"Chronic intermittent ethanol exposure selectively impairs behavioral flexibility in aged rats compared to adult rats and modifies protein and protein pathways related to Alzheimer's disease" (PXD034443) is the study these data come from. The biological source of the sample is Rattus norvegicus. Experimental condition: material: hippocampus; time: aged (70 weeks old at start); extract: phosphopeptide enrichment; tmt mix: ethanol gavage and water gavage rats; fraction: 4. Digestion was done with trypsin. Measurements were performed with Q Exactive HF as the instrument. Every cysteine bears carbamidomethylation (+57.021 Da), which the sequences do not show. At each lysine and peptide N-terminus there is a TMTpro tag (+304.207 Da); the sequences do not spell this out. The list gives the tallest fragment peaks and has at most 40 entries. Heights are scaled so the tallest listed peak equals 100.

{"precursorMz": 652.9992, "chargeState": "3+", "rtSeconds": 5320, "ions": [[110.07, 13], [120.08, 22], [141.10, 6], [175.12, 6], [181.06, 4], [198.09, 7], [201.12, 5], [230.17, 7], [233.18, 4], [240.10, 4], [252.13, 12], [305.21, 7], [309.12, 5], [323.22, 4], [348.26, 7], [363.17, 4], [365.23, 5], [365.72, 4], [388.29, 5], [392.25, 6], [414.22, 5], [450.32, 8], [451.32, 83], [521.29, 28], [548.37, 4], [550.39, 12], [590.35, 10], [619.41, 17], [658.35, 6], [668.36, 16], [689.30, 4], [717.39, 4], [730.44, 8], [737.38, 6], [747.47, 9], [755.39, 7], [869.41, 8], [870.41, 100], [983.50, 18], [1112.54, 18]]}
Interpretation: SEFSDLEQS[Phospho]VK
Estimated confidence: almost certain
Mods: phosphorylation on S9
Elemental formula: C70[13C]14H136N15[15N]4O31P
Theoretical neutral mass: 1955.9738 Da
Precursor mass error: +1.0 ppm
Share of listed intensity explained: 70%
Bond coverage: 10 of 10
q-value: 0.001
Neutral mass: 1955.976 Da
Residues the ladder does not order: none
Identified fragments: imm. F = 120.08; cleaved tag = 305.21; b1 = 392.25; y4-H2O++ = 414.22; y1 = 451.32; b2 = 521.29; y2 = 550.39; y3-H3PO4 = 619.41; b3 = 668.36; y3 = 717.39; b4-H2O = 737.38; y4-H3PO4 = 747.47; b4 = 755.39; b5 = 870.41; b6 = 983.50; b7 = 1112.54